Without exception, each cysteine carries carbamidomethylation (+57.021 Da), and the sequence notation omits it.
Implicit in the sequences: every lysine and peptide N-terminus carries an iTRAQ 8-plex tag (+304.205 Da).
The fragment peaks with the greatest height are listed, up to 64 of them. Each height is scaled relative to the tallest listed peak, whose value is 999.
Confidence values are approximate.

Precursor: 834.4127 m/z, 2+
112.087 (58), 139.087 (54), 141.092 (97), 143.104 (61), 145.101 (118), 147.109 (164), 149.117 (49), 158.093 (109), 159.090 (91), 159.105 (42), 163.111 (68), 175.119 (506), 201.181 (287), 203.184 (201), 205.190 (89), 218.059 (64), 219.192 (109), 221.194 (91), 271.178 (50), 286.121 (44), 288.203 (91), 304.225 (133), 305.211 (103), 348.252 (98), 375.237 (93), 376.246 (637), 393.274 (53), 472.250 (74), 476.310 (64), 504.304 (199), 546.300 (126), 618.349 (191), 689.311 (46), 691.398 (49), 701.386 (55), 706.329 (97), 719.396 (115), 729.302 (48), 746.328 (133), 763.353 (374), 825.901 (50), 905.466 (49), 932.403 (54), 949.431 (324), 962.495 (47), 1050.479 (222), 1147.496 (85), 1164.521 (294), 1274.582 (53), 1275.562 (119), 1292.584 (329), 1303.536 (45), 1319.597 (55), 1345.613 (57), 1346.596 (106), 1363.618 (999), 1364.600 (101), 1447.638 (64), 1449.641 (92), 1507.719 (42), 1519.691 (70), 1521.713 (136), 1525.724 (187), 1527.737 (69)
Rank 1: AQNTWGCGNSLR
Match probability: 0.99
Share of listed intensity explained: 68%
Measured neutral mass: 1666.811 Da
Residues whose order the peaks leave open: G8-N9
Peak annotations:
imm(R-NH3): 112.087
y1-NH3: 158.093
imm(W): 159.090
y1: 175.119
int. GC: 218.059
y2-NH3: 271.178
y2: 288.203
intact tag: 305.211
a1: 348.252
y3: 375.237
b1: 376.246
y4-NH3: 472.250
a2: 476.310
b2: 504.304
y5: 546.300
b3: 618.349
y6-NH3: 689.311
b4-H2O: 701.386
y6: 706.329
b4: 719.396
y7-NH3: 746.328
y7: 763.353
precursor-NH3^2: 825.901
b5: 905.466
y8-NH3: 932.403
y8: 949.431
b6: 962.495
y9: 1050.479
y10-NH3: 1147.496
y10: 1164.521
y11-H2O: 1274.582
b9-H2O: 1275.562
y11: 1292.584
b10-NH3: 1363.618

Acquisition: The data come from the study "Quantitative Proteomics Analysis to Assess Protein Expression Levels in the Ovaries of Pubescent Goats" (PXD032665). The sample was sourced from Capra hircus. Experimental condition: strain: Anhui white goat; material: ovary; itraq mix: prepubertal and pubertal ovaries. Digestion was done with trypsin. Mass spectrometer: Q Exactive HF.